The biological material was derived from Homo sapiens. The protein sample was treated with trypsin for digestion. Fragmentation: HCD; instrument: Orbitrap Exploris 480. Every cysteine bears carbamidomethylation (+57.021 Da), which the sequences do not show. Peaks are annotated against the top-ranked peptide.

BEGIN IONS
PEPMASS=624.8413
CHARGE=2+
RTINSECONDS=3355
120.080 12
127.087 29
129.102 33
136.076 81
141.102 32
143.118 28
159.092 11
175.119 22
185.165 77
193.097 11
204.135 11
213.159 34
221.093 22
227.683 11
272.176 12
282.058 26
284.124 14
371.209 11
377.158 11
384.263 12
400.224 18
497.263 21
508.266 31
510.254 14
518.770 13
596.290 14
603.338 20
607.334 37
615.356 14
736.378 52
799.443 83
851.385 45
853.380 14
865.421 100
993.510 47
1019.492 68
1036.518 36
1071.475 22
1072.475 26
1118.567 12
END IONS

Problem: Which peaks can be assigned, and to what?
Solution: {"y1": 175.12, "y3": 508.27, "y4": 607.33, "y5": 736.38, "y6": 865.42, "y7": 1036.52, "y7(2+)": 518.77, "b2": 213.16, "b3": 384.26, "b6(2+)": 371.21, "y7-NH3": 1019.49, "y7-NH3(2+)": 510.25, "y8-NH3": 1118.57, "a2": 185.17, "immonium F": 120.08, "immonium W": 159.09}

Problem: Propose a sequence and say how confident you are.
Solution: {"LVK(+43.01)EEVFWR": 0.90}

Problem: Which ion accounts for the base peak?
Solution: m/z 865.421 is due to y6, that is, the last 6 residues (EEVFWR), charge 1+.

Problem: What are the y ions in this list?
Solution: y1, y3, y4, y5, y6 and y7.